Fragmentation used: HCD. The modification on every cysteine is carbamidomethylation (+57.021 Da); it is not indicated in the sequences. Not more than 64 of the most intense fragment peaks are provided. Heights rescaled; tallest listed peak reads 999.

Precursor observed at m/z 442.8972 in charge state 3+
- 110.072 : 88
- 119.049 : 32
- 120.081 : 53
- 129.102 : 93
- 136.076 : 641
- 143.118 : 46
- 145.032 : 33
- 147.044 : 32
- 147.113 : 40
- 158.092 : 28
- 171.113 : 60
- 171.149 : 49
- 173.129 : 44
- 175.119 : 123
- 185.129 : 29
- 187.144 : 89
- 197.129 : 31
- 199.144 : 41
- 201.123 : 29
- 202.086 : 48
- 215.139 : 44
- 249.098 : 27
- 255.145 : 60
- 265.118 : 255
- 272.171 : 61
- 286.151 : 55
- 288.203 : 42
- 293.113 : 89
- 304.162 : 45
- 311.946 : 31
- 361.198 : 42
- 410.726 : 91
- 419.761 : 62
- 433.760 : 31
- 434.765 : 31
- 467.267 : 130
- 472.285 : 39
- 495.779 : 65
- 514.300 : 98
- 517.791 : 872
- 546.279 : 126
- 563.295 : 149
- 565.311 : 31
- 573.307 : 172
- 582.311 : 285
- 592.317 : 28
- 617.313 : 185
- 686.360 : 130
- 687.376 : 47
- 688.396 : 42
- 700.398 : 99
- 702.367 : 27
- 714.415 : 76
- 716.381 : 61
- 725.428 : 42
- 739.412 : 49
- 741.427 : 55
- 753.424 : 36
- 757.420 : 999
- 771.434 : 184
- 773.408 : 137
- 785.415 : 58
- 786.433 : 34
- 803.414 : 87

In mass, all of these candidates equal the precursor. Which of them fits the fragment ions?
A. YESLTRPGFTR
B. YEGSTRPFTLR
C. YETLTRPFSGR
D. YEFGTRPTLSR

C: YETLTRPFSGR.

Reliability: 0.99
What each peak is:
- 517.791: y9 2+
- 136.076: imm(Y)
- 582.311: y10 2+
- 265.118: a2
- 573.307: y10-H2O 2+
- 563.295: y5
- 467.267: y8 2+
- 175.119: y1
- 410.726: y7 2+
- 187.144: internal TL-CO
- 293.113: b2
- 803.414: y7-NH3
- 120.081: imm(F)
- 215.139: internal TL
- 472.285: internal TLTR
- 197.129: internal TL-H2O
- 158.092: y1-NH3
- 702.367: y6-NH3